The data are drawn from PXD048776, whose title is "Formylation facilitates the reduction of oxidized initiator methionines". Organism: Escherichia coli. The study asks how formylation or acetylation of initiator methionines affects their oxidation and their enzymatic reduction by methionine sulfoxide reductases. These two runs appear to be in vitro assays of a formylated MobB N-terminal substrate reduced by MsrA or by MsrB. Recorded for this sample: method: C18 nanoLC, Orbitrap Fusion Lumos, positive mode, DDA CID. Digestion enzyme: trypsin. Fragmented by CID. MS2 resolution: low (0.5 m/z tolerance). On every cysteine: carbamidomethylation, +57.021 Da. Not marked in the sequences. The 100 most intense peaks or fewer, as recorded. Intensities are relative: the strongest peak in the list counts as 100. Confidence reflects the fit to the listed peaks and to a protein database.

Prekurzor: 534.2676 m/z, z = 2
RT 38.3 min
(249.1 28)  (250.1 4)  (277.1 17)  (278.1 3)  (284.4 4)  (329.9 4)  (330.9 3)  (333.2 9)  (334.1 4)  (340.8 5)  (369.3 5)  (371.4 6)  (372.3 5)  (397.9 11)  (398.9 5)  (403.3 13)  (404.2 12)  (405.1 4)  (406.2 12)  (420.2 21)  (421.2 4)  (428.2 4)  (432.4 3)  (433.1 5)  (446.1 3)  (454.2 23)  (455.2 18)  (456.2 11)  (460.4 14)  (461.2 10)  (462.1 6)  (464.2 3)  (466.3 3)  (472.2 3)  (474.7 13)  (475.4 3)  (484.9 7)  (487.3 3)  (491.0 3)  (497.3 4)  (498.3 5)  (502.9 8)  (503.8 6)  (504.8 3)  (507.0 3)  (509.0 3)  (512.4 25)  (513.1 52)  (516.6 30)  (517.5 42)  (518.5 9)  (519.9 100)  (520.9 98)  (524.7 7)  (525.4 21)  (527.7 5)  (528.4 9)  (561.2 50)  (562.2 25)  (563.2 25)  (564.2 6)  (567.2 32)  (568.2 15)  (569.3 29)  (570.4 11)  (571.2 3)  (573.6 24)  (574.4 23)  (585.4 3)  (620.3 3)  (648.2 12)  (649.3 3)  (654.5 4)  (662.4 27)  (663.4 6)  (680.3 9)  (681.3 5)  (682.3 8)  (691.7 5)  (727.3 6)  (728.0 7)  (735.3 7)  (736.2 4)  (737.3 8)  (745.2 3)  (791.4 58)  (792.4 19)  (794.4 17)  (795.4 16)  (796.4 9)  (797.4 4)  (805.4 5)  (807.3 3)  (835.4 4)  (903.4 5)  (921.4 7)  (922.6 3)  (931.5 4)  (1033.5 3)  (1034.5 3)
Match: M[Dioxidation]LEEISSVK (confidence 0.90)
Modifications: dioxidation on M1 | Monoisotopic mass: 1066.5216 Da | Matched intensity: 22% | Cleavages seen: 5 of 8 | Protein match: Citrate synthase (gltA, P0ABH7) | Protein positions: 275-283 | Protein's organism: Escherichia coli
Peaks accounted for: 249.1 (a2), 277.1 (b2), 333.2 (y3), 403.3 (y4-17), 406.2 (b3), 420.2 (y4), 421.2 (y4 13C), 525.4 (precursor-18^2), 648.2 (b5), 649.3 (b5 13C), 662.4 (y6), 663.4 (y6 13C), 735.3 (b6), 736.2 (b6 13C), 791.4 (y7), 792.4 (y7 13C), 903.4 (b8-18), 921.4 (b8), 922.6 (b8 13C)